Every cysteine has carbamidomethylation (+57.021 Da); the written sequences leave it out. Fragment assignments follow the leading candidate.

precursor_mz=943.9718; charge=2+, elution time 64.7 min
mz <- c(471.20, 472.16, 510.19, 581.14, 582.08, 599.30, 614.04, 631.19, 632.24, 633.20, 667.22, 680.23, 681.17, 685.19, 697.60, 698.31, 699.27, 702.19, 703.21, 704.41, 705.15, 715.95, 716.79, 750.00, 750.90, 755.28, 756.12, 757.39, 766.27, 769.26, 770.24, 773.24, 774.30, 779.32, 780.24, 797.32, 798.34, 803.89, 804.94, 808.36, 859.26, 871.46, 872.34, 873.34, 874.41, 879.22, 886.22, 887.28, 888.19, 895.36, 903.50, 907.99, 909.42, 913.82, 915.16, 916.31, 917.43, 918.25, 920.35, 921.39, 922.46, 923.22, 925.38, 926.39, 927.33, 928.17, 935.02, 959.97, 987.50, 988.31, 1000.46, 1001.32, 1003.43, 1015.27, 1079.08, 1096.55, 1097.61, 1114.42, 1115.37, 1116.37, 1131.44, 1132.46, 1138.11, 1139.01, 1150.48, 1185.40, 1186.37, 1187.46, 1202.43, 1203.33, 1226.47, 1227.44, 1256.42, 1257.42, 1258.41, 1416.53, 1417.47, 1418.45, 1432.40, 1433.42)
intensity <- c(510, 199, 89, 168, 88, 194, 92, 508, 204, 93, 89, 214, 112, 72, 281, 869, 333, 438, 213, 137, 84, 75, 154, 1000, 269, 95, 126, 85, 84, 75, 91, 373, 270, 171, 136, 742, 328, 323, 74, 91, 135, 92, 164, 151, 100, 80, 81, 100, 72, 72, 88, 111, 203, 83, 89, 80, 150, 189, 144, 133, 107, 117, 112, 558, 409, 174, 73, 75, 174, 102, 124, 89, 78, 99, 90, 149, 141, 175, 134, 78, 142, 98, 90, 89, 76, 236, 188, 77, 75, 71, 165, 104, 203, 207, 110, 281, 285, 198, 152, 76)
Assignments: 471.20 (y(4)), 631.19 (y(5)), 702.19 (y(6)), 773.24 (y(7)), 872.34 (y(8)), 1000.46 (y(9)), 1131.44 (y(10)), 1202.43 (y(11)), 715.95 (y(13)^2), 887.28 (b(8)), 1015.27 (b(9)), 1114.42 (b(10)), 1185.40 (b(11)), 1256.42 (b(12)), 1416.53 (b(13)), 755.28 (y(7)-H2O), 667.22 (b(6)-H2O), 935.02 (parent-H2O^2), 472.16 (y(4) 13C), 632.24 (y(5) 13C), 703.21 (y(6) 13C), 888.19 (b(8) 13C), 1001.32 (y(9) 13C), 1115.37 (b(10) 13C), 1132.46 (y(10) 13C), 1186.37 (b(11) 13C), 1203.33 (y(11) 13C), 1417.47 (b(13) 13C)
Proposed sequence: ELVDDLAMQVAACPQVK 0.99
PTMs: only the fixed ones; Error: +0.7 ppm; Matched intensity: 30%; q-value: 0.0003

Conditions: The digesting enzyme was trypsin. Fragmentation was done with CID. Fragments were measured at unit resolution, so match them within 0.5 m/z.